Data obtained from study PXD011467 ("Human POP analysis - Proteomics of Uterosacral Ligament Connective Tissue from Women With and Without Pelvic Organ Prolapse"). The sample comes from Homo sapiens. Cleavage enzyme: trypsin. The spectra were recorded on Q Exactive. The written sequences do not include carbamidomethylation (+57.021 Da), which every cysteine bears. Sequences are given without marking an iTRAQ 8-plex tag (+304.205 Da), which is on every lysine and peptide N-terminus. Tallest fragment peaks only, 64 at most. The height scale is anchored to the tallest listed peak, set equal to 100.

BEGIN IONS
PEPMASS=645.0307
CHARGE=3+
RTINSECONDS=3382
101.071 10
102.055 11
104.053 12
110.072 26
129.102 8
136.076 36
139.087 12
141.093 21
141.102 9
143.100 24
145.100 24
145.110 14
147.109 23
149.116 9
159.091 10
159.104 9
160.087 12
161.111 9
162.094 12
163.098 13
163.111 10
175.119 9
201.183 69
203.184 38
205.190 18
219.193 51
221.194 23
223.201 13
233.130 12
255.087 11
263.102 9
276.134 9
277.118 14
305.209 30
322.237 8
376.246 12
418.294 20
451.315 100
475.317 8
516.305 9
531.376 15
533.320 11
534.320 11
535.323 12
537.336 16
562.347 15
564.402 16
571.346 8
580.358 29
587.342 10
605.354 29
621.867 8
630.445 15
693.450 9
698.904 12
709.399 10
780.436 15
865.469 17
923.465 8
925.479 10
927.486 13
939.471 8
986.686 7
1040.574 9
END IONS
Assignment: AASAPYFEVLEK (prob. 99%)
Formula: C76[13C]14H141N19[15N]2O25 | Mass error: -6.0 ppm | Matched intensity: 29% | Bonds covered: 7 of 11 | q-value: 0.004 | Protein's organism: Homo sapiens | Neutral mass: 1932.070 Da
Annotated peaks: 451.32 [y1] | 580.36 [y2] | 693.45 [y3] | 376.25 [b1] | 534.32 [b3] | 605.35 [b4] | 865.47 [b6] | 562.35 [y2-H2O] | 516.31 [b3-H2O] | 587.34 [b4-H2O] | 102.06 [immonium E] | 136.08 [immonium Y] | 305.21 [tag ion]